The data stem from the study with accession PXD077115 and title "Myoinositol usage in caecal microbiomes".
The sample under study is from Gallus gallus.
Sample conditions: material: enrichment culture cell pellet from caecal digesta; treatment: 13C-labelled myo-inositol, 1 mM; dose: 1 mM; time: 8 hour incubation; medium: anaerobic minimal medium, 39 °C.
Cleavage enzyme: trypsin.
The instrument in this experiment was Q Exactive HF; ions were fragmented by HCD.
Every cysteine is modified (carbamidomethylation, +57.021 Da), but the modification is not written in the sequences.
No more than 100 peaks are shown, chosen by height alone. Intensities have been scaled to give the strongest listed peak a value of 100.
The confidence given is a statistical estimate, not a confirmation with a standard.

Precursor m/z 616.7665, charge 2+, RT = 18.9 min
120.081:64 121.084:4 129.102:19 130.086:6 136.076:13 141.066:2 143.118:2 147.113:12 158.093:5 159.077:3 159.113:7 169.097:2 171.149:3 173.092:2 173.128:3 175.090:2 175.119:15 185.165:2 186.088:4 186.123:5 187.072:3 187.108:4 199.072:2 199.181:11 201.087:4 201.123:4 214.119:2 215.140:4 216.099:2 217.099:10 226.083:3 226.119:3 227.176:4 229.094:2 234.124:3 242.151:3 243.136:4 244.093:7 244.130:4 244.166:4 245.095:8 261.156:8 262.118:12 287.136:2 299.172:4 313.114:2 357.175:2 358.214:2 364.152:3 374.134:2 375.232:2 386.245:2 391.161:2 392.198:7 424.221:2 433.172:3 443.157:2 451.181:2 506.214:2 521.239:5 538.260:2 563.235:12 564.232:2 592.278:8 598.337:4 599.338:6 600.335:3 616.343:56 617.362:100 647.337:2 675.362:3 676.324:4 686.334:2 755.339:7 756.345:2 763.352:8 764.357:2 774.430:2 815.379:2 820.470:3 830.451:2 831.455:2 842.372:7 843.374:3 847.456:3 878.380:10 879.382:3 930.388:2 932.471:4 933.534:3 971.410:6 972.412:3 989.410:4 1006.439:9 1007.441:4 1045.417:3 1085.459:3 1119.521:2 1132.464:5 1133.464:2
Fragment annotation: 120.081 immonium F, 121.084 immonium F+i, 129.102 y1-H2O, 130.086 y1-NH3, 136.076 immonium Y, 147.113 y1, 234.124 a2, 244.130 y2-NH3, 245.095 b2-NH3, 261.156 y2, 262.118 b2, 364.152 int YAE, 374.134 b3-NH3, 391.161 b3, 392.198 y3, 451.181 int ESYA, 521.239 y4, 592.278 y5, 755.339 y6, 756.345 y6+i, 842.372 y7, 843.374 y7+i, 971.410 y8, 972.412 y8+i, 1085.459 y9
Sequences that fit:
1. FNESYAEMNK	99%
Formula: C53H77N13O19S
Calculated monoisotopic mass: 1231.5179 Da
Matched intensity: 33%
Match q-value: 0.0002
Observed mass: 1231.518 Da
Order not fixed by the main ion series: none